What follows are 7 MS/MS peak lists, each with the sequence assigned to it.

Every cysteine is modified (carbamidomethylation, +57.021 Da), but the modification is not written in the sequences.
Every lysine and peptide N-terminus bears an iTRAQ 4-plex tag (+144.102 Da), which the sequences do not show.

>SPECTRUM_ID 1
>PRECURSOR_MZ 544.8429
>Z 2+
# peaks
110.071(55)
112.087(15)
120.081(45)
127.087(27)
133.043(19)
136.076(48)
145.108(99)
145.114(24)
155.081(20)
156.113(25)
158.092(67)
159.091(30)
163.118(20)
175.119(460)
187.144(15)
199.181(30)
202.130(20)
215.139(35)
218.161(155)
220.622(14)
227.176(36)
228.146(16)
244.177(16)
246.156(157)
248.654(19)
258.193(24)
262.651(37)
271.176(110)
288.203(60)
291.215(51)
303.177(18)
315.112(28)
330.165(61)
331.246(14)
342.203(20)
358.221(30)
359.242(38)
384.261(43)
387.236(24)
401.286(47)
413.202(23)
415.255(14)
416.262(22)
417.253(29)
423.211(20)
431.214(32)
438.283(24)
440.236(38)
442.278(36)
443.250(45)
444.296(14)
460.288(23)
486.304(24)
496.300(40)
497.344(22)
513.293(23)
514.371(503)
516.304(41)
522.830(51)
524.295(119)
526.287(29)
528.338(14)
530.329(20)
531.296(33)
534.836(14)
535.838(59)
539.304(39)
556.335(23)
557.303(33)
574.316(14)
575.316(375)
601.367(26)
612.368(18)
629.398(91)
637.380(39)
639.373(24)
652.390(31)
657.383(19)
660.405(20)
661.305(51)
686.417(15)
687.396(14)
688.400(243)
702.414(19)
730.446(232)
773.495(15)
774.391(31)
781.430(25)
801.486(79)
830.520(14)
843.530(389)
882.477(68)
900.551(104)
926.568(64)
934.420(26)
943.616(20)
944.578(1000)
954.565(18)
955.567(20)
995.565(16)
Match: TLTDLLLR
Posterior probability: 0.99
Assignments:
| m/z | ion |
|---|---|
| 514.371 | y4 |
| 175.119 | y1 |
| 843.530 | y7 |
| 575.316 | b4 |
| 688.400 | b5 |
| 730.446 | y6 |
| 246.156 | b1 |
| 218.161 | a1 |
| 271.176 | y2-NH3 |
| 145.108 | tag ion |
| 629.398 | y5 |
| 801.486 | b6 |
| 158.092 | y1-NH3 |
| 330.165 | internal-LTD |
| 288.203 | y2 |
| 535.838 | p-H2O^2 |
| 401.286 | y3 |
| 443.250 | internal-LTDL |
| 384.261 | y3-NH3 |
| 359.242 | b2 |
| 442.278 | b3-H2O |
| 227.176 | internal-LL |
| 215.139 | internal-LT |
| 557.303 | b4-H2O |
| 199.181 | internal-LL-CO |
| 460.288 | b3 |
| 497.344 | y4-NH3 |
| 660.405 | a5 |
| 342.203 | internal-DLL |
| 612.368 | y5-NH3 |
| 112.087 | imm R-NH3 |
| 187.144 | internal-LT-CO |
| 331.246 | a2 |

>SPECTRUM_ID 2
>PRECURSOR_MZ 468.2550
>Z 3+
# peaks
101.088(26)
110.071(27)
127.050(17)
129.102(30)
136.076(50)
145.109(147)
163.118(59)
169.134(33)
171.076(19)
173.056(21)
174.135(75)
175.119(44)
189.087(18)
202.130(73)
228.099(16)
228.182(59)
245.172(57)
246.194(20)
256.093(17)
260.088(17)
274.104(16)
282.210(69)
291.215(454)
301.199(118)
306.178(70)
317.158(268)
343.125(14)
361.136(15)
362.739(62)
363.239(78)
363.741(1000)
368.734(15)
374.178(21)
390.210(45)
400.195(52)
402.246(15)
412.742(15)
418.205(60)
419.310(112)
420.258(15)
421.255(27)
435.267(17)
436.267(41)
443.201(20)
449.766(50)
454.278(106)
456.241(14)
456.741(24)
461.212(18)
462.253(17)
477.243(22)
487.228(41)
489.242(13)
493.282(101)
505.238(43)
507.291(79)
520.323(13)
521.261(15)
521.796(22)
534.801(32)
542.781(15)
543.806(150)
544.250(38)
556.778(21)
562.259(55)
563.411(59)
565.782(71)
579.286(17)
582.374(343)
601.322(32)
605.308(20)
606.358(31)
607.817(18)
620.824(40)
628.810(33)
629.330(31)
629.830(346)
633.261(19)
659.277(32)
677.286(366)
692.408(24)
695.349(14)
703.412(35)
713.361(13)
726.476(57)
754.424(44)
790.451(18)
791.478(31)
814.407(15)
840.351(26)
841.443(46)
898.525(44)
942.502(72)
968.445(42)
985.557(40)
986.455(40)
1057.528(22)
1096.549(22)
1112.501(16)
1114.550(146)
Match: GDTSGDYKK
Posterior probability: 0.99
Assignments:
| m/z | ion |
|---|---|
| 363.741 | y3^2 |
| 291.215 | y1 |
| 677.286 | b6 |
| 317.158 | b2 |
| 543.806 | y7^2 |
| 145.109 | tag ion |
| 493.282 | y6^2 |
| 174.135 | a1 |
| 202.130 | b1 |
| 282.210 | y2^2 |
| 418.205 | b3 |
| 563.411 | y2 |
| 726.476 | y3 |
| 562.259 | b5 |
| 400.195 | b3-H2O |
| 136.076 | imm Y |
| 449.766 | y5^2 |
| 390.210 | a3 |
| 898.525 | y5 |
| 505.238 | b4 |
| 436.267 | internal-YK |
| 487.228 | b4-H2O |
| 985.557 | y6 |
| 544.250 | b5-H2O |
| 534.801 | y7-H2O^2 |
| 659.277 | b6-H2O |
| 601.322 | y8^2 |
| 421.255 | y4^2 |
| 840.351 | b7 |
| 477.243 | a4 |
| 556.778 | b8^2 |
| 173.056 | internal-GD |
| 171.076 | internal-TS-H2O |
| 189.087 | internal-TS |
| 462.253 | p-H2O^3 |
| 260.088 | internal-SGD |
| 361.136 | internal-DTSG |
| 412.742 | y4-NH3^2 |

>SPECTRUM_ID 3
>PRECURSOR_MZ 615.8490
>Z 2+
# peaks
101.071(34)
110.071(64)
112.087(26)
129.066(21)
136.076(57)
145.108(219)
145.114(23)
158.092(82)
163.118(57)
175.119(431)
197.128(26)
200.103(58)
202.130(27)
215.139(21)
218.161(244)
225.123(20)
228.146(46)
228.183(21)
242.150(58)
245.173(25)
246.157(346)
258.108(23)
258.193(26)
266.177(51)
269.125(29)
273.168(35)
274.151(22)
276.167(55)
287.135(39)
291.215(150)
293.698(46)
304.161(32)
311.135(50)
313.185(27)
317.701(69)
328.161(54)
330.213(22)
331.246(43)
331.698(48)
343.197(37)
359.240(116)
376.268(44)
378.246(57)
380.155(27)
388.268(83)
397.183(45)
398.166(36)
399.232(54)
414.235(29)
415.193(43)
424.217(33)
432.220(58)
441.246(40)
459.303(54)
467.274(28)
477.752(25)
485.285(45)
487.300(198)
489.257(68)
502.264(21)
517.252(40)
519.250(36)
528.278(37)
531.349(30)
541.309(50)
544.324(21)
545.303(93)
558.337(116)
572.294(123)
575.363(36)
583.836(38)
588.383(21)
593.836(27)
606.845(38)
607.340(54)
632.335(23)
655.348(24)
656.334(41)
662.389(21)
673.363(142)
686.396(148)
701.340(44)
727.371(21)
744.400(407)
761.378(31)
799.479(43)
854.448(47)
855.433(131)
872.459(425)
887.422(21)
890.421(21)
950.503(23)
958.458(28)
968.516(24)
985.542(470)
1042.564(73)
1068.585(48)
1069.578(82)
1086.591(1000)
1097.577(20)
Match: TIQAQLQER
Posterior probability: 0.99
Assignments:
| m/z | ion |
|---|---|
| 985.542 | y8 |
| 175.119 | y1 |
| 872.459 | y7 |
| 744.400 | y6 |
| 246.157 | b1 |
| 218.161 | a1 |
| 145.108 | tag ion |
| 487.300 | b3 |
| 686.396 | b5 |
| 673.363 | y5 |
| 855.433 | y7-NH3 |
| 359.240 | b2 |
| 558.337 | b4 |
| 545.303 | y4 |
| 158.092 | y1-NH3 |
| 432.220 | y3 |
| 200.103 | internal-QA |
| 242.150 | internal-IQ |
| 328.161 | internal-QAQ |
| 607.340 | p-NH3^2 |
| 459.303 | a3 |
| 541.309 | b4-NH3 |
| 854.448 | y7-H2O |
| 415.193 | y3-NH3 |
| 331.246 | a2 |
| 799.479 | b6 |
| 656.334 | y5-NH3 |
| 441.246 | internal-IQAQ |
| 287.135 | y2-NH3 |
| 606.845 | p-H2O^2 |
| 528.278 | y4-NH3 |
| 101.071 | imm Q |
| 304.161 | y2 |
| 313.185 | internal-IQA |
| 112.087 | imm R-NH3 |
| 968.516 | y8-NH3 |
| 655.348 | y5-H2O |
| 258.108 | internal-QE |
| 727.371 | y6-NH3 |

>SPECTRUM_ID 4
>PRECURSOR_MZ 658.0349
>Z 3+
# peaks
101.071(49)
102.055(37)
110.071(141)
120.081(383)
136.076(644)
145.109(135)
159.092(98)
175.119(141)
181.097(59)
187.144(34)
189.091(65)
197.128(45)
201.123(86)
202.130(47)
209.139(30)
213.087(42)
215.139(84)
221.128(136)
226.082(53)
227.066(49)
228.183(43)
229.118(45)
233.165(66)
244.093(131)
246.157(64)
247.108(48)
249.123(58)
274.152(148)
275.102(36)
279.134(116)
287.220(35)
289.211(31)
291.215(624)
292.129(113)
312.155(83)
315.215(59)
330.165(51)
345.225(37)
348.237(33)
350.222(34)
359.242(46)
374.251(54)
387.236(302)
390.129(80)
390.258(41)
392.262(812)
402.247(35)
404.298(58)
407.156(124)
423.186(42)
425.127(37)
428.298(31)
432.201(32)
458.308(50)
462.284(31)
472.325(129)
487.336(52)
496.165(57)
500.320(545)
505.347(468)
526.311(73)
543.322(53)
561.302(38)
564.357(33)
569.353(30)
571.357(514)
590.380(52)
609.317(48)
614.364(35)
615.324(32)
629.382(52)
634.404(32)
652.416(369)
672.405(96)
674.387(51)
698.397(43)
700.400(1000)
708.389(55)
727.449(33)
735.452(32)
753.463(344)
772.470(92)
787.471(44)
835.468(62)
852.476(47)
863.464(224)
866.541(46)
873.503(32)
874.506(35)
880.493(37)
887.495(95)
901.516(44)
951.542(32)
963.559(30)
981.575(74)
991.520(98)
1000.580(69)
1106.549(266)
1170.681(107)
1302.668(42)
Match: ELLAEYQDLTFLTK
Posterior probability: 0.99
Assignments:
| m/z | ion |
|---|---|
| 700.400 | b5 |
| 392.262 | y2 |
| 136.076 | imm Y |
| 291.215 | y1 |
| 500.320 | b3 |
| 571.357 | b4 |
| 505.347 | y3 |
| 120.081 | imm F |
| 652.416 | y4 |
| 753.463 | y5 |
| 387.236 | b2 |
| 1106.549 | b8 |
| 863.464 | b6 |
| 274.152 | b1 |
| 221.128 | internal-TF-CO |
| 145.109 | tag ion |
| 244.093 | internal-QD |
| 472.325 | a3 |
| 407.156 | internal-YQD |
| 292.129 | internal-YQ |
| 991.520 | b7 |
| 672.405 | a5 |
| 201.123 | internal-DL-CO |
| 215.139 | internal-LT |
| 312.155 | internal-DLT-H2O |
| 981.575 | y7 |
| 246.157 | a1 |
| 835.468 | a6 |
| 249.123 | internal-TF |
| 374.251 | y2-H2O |
| 487.336 | y3-H2O |
| 330.165 | internal-DLT |
| 101.071 | imm Q |
| 866.541 | y6 |
| 359.242 | a2 |
| 197.128 | internal-LT-H2O |
| 229.118 | internal-DL |
| 1302.668 | b10-H2O |
| 102.055 | imm E |
| 187.144 | internal-LT-CO |
| 735.452 | y5-H2O |
| 634.404 | y4-H2O |
| 963.559 | y7-H2O |

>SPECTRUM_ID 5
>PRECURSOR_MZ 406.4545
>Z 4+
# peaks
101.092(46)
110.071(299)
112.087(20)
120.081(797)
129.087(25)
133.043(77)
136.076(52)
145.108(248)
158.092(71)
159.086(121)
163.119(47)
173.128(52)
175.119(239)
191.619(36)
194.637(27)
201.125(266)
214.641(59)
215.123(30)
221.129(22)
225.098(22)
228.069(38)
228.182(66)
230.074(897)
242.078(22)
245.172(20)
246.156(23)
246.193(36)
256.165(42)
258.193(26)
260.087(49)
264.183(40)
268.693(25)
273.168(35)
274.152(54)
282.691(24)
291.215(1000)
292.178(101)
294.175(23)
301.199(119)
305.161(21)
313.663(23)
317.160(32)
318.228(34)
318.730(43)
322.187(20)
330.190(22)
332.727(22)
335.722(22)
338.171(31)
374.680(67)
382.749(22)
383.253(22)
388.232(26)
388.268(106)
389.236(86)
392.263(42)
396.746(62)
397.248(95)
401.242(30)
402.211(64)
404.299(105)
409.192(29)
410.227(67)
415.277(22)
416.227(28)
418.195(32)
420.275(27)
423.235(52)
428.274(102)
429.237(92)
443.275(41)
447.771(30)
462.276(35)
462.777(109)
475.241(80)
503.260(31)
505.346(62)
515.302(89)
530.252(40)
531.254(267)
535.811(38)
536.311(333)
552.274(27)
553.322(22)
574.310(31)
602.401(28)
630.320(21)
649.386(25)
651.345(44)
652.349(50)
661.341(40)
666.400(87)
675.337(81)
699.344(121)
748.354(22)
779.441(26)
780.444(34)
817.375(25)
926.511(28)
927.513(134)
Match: FHFGDSLCSHK
Posterior probability: 0.99
Assignments:
| m/z | ion |
|---|---|
| 291.215 | y1 |
| 120.081 | imm F |
| 110.071 | imm H |
| 145.108 | tag ion |
| 428.274 | y2 |
| 292.178 | b1 |
| 429.237 | b2 |
| 515.302 | y3 |
| 675.337 | y4 |
| 133.043 | imm C(cam) |
| 374.680 | b5^2 |
| 214.641 | y2^2 |
| 260.087 | internal-GDS |
| 264.183 | a1 |
| 418.195 | b6^2 |
| 338.171 | y4^2 |
| 215.123 | b2^2 |
| 401.242 | a2 |
| 409.192 | b6-H2O^2 |
| 817.375 | b6-H2O |
| 748.354 | b5 |
| 242.078 | internal-GDS-H2O |

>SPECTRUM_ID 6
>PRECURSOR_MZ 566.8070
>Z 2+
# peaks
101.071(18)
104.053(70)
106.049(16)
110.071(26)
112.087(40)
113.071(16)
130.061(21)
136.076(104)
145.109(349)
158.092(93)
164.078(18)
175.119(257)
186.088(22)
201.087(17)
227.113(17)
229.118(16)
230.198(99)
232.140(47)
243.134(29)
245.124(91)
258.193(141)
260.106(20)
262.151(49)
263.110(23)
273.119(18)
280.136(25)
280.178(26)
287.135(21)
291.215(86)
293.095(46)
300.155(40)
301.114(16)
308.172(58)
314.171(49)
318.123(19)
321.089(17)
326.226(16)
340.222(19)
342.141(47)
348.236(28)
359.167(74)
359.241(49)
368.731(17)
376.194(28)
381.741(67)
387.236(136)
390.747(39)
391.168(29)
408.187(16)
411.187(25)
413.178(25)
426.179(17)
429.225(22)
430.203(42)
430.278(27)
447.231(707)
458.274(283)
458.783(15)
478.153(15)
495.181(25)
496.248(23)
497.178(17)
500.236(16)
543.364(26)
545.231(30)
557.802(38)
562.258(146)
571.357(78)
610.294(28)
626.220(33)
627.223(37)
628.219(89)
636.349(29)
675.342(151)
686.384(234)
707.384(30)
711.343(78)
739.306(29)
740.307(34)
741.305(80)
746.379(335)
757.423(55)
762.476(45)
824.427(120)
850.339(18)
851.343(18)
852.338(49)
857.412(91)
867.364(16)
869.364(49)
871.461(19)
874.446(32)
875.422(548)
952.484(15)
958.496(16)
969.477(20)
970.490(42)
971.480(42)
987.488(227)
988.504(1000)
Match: LEALDANSR
Posterior probability: 0.99
Assignments:
| m/z | ion |
|---|---|
| 447.231 | y4 |
| 875.422 | y8 |
| 145.109 | tag ion |
| 746.379 | y7 |
| 458.274 | b3 |
| 175.119 | y1 |
| 686.384 | b5 |
| 675.342 | y6 |
| 562.258 | y5 |
| 258.193 | b1 |
| 387.236 | b2 |
| 230.198 | a1 |
| 158.092 | y1-NH3 |
| 857.412 | y8-H2O |
| 245.124 | y2-NH3 |
| 571.357 | b4 |
| 359.167 | y3-NH3 |
| 757.423 | b6 |
| 314.171 | internal-EAL |
| 262.151 | y2 |
| 359.241 | a2 |
| 430.203 | y4-NH3 |
| 112.087 | imm R-NH3 |
| 300.155 | internal-ALD |
| 557.802 | p-H2O^2 |
| 545.231 | y5-NH3 |
| 376.194 | y3 |
| 430.278 | a3 |
| 543.364 | a4 |
| 429.225 | y4-H2O |
| 186.088 | internal-AN |
| 871.461 | b7 |
| 273.119 | y5-NH3^2 |
| 201.087 | internal-EA |
| 301.114 | internal-DAN |
| 229.118 | internal-LD |
| 958.496 | b8 |

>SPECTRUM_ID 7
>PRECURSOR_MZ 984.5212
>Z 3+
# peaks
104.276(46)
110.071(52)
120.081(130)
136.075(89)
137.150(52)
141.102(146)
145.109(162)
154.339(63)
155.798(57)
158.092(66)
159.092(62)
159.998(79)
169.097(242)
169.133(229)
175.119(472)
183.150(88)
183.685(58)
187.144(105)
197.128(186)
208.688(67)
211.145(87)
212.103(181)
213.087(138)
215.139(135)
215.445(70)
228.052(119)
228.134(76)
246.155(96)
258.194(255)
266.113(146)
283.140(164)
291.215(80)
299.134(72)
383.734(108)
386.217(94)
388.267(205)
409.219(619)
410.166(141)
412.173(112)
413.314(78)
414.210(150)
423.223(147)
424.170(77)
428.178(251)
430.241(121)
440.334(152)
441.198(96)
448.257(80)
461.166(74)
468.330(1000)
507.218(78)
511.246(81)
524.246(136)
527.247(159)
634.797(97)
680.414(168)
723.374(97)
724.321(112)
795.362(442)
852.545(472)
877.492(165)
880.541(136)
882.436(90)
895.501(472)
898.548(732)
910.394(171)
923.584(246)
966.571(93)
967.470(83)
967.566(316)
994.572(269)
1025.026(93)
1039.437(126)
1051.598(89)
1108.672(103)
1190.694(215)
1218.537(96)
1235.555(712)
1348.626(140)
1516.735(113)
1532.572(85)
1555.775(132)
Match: LPIPDSQVLTINPALPVEDAAEDYAR
Posterior probability: 0.99
Assignments:
| m/z | ion |
|---|---|
| 468.330 | b3 |
| 1235.555 | y11 |
| 409.219 | y3 |
| 175.119 | y1 |
| 895.501 | b7 |
| 795.362 | y7 |
| 994.572 | b8 |
| 258.194 | b1 |
| 428.178 | internal-PDSQ |
| 169.097 | internal-PA |
| 169.133 | internal-PV-CO |
| 1190.694 | b10-H2O |
| 197.128 | internal-PV |
| 212.103 | internal-NP |
| 910.394 | y8 |
| 680.414 | b5 |
| 877.492 | b7-H2O |
| 283.140 | internal-NPA |
| 145.109 | tag ion |
| 527.247 | internal-PDSQV |
| 440.334 | a3 |
| 423.223 | internal-PIPD |
| 141.102 | internal-PA-CO |
| 1348.626 | y12 |
| 213.087 | internal-PD |
| 524.246 | y4 |
| 215.139 | internal-LT |
| 1039.437 | y9 |
| 1516.735 | y14 |
| 724.321 | y6 |
| 187.144 | internal-LT-CO |
| 441.198 | internal-PVED |
| 246.155 | y2 |
| 1218.537 | y11-NH3 |
| 966.571 | a8 |
| 136.075 | imm Y |
| 183.150 | internal-PI-CO |
| 211.145 | internal-PI |
| 507.218 | y4-NH3 |
| 228.134 | internal-QV |
| 158.092 | y1-NH3 |

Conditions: This sample is of Mus musculus origin. Experimental condition: material: sperm; itraq mix: Cmtm4 knockout and wild type. The protease here was trypsin. The peptides were measured on Q Exactive.